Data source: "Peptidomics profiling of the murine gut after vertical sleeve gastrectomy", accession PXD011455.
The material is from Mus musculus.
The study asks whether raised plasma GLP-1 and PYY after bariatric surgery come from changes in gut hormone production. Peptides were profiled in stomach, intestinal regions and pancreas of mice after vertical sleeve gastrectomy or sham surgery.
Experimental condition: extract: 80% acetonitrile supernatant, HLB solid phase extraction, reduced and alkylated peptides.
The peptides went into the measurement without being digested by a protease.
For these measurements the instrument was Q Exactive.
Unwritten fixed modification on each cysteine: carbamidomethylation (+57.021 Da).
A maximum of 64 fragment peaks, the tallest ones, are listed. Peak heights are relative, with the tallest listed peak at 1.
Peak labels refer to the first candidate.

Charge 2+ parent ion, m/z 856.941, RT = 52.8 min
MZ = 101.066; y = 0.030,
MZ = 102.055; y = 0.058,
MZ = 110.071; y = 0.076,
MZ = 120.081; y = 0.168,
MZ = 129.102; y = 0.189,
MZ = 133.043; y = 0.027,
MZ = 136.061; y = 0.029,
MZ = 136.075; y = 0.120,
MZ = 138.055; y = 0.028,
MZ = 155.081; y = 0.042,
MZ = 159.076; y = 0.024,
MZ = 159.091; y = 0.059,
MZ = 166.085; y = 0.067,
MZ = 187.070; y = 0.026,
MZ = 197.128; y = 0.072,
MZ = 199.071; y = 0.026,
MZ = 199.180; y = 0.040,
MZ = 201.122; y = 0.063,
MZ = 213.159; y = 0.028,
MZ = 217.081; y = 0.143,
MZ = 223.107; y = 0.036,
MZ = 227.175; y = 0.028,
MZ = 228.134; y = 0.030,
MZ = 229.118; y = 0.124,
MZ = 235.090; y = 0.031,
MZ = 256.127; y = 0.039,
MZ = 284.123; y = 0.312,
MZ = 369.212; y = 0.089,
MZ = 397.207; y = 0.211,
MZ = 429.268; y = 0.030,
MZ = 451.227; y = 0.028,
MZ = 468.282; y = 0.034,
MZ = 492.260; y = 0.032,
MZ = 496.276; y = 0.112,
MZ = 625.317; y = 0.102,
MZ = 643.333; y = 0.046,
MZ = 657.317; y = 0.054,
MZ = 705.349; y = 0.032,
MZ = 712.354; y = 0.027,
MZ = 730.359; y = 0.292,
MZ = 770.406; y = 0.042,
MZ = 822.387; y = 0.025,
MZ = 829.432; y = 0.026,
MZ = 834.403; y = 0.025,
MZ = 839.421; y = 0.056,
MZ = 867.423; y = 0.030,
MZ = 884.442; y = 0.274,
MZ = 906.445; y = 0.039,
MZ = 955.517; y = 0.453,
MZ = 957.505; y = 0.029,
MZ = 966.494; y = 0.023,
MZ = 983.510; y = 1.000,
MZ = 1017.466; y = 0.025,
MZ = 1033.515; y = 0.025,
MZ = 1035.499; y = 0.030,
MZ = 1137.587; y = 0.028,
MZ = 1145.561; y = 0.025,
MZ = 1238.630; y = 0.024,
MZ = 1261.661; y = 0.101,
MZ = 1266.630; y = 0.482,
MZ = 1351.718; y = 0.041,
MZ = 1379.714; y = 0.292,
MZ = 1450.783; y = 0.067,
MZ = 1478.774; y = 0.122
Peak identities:
y2 +ES: 235.09
y7: 730.36
y8 +V: 829.43
b5: 657.32
b6 +L: 770.41
b7 +N: 884.44
b8 +V: 983.51
b8++: 492.26
b10 +PG: 1137.59
b11 +E: 1266.63
b12 +I: 1379.71
b13 +V: 1478.77
y2-H2O: 217.08
y7-H2O: 712.35
b7-NH3: 867.42
b8-NH3: 966.49
a8: 955.52
a11: 1238.63
a12: 1351.72
a13: 1450.78
internal PG: 155.08
internal GE-CO: 159.08
internal GE: 187.07
internal VP: 197.13
internal VE-CO: 201.12
internal IV: 213.16
internal LN: 228.13
internal VE: 229.12
internal PGE: 284.12
internal PGEI: 397.21
internal PGEIV: 496.28
internal PGEIVE: 625.32
imm. E: 102.06
Peptide: RELEELNVPGEIVES
P(correct): 99%
Alternatives: none found
Bonds covered: 8 of 14 | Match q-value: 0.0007 | Taxon: Bos taurus